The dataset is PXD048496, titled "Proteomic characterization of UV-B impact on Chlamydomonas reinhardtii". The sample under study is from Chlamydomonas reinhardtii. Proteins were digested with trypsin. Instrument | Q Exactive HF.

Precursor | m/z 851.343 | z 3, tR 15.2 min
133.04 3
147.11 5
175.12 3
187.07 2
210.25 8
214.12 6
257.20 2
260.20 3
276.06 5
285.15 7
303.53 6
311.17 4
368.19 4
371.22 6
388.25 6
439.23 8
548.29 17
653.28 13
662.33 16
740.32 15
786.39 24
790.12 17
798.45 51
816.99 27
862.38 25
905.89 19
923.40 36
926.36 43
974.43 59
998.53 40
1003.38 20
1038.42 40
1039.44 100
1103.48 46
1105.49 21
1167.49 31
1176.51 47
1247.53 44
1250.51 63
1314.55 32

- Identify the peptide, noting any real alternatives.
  {"SGEM(+15.99)YRGELC(+57.02)DAEDNM(+15.99)NC(+57.02)QLK": "99%"}

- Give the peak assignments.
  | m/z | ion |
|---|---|
| 147.11 | y1 |
| 260.20 | y2 |
| 388.25 | y3 |
| 548.29 | y4 |
| 662.33 | y5 |
| 923.40 | y7 |
| 1038.42 | y8 |
| 1167.49 | y9 |
| 926.36 | b8 |
| 1039.44 | b9 |
| 371.22 | y3-NH3 |
| 974.43 | y8-CH4SO |
| 1103.48 | y9-CH4SO |
| 1250.51 | b11-CH4SO |
| 133.04 | imm. C(cam) |

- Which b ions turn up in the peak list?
  b8 and b9.

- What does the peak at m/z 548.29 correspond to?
  The ion observed at m/z 548.29 is y4. It represents the last 4 residues (CQLK), charge 1+.